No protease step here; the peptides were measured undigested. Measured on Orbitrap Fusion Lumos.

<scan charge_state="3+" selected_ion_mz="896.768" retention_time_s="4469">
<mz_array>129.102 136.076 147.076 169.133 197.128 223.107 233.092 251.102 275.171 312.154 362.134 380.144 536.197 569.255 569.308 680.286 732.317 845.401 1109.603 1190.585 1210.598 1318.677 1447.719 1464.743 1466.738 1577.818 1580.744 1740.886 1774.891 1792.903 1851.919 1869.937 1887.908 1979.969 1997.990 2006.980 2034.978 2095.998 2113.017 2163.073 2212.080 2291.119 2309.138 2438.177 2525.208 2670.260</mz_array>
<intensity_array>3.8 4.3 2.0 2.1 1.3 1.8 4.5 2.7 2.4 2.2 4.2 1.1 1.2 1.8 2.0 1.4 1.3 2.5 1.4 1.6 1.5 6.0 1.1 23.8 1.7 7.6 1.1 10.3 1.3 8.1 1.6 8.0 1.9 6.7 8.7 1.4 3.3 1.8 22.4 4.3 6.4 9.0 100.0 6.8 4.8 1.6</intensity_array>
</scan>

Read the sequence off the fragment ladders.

The neutral mass is 2687.282 Da for the 3+ precursor at m/z 896.768.

Stepping through the y ions from the C-terminus, beginning from water plus a proton (19.018):
y1 147.076: +128.058 = Q
y2 275.171: +128.095 = K
y4 569.308: +294.137 = possibly F + F
y ion 1109.603: +540.295 = a gap (residues unknown)
y ion 1464.743: +355.140 = a gap (residues unknown)
y ion 1577.818: +113.075 = L/I
y ion 1740.886: +163.068 = Y
y ion 1869.937: +129.051 = E
y ion 1997.990: +128.053 = Q
y ion 2113.017: +115.027 = D
y ion 2212.080: +99.063 = V
y ion 2309.138: +97.058 = P
y ion 2438.177: +129.039 = E
y ion 2525.208: +87.031 = S
Subtracting the last y ion from MH+: 163.08 = Y

Starting from a proton (1.007), the b series reads from the N-terminus:
b2 251.102: +250.095 = possibly C + F, or S + Y
b3 380.144: +129.042 = E

Together the steps give YSEPVDQEYL{355.140}{540.295}{294.137}KQ, with each open stretch written as its mass. L stands for leucine or isoleucine, which have the same mass.

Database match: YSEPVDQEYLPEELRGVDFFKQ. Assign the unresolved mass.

- PEE: calculated 355.138, observed 355.140
- LRGVD: calculated 540.302, observed 540.295
- FF: calculated 294.137, observed 294.137
The whole peptide comes to 2687.276 Da, against 2687.282 measured.

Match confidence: 0.99
Identified fragments:
  2309.138 y19
  1464.743 y12
  2113.017 y17
  1740.886 y14
  2291.119 y19-18
  1997.990 y16
  1869.937 y15
  1577.818 y13
  2438.177 y20
  1979.969 y16-18
  2212.080 y18
  2525.208 y21
  233.092 b2-18
  136.076 immonium Y
  362.134 b3-18
  251.102 b2
  275.171 y2
  312.154 internal PVD
  169.133 internal PV-28
  147.076 y1
  569.308 y4
  2095.998 y17-17
  223.107 a2
  569.255 internal PVDQE
  1851.919 y15-18
  1210.598 y20-18^2+
  1109.603 y9
  732.317 internal PVDQEY
  197.128 internal PV
  536.197 internal DQEY
  380.144 b3
  1447.719 y12-17